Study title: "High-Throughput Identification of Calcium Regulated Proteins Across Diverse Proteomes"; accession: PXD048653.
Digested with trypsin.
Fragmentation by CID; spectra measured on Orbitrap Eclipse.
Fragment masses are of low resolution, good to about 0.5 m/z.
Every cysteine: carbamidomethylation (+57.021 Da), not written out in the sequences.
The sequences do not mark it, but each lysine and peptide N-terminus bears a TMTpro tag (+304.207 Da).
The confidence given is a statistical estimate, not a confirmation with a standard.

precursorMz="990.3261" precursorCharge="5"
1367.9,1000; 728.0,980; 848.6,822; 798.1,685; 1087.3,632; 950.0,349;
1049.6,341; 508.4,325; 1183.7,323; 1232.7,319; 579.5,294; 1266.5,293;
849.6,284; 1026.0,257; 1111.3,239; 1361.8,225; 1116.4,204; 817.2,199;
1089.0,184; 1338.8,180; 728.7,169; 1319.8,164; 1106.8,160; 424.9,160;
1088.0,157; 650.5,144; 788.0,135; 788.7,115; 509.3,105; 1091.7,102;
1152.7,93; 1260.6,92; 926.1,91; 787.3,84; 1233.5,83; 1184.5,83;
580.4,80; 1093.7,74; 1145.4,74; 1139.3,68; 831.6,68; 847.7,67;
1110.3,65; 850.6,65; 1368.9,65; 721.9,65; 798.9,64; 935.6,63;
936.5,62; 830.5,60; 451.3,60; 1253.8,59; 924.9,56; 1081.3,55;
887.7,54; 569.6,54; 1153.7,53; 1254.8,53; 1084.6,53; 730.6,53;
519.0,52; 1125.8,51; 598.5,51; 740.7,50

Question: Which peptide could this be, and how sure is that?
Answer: KEGITGPPADSSKPIGPDDAIDALSSDFTCGSPTAAGK - high

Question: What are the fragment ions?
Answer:
424.9,y6++ or b2-H2O++
451.3,y1
508.4,y2
509.3,y2 isotope
519.0,b4++
569.6,b5++
579.5,y3
580.4,y3 isotope
650.5,y4
730.6,b9++
788.0,b10++
830.5,y6-H2O
848.6,y6
849.6,y6 isotope
926.1,b19+++
935.6,y7
950.0,b20+++
1026.0,b22+++
1049.6,b23+++
1087.3,y19++
1116.4,b25+++
1152.7,y9
1153.7,y9 isotope
1183.7,b27+++
1232.7,b28+++
1253.8,y10
1254.8,y10 isotope
1319.8,b30+++

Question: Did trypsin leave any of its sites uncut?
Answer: Missed sites: 1, after K1.

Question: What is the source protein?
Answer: Calpastatin (CAST, P20810), residues 212 to 249.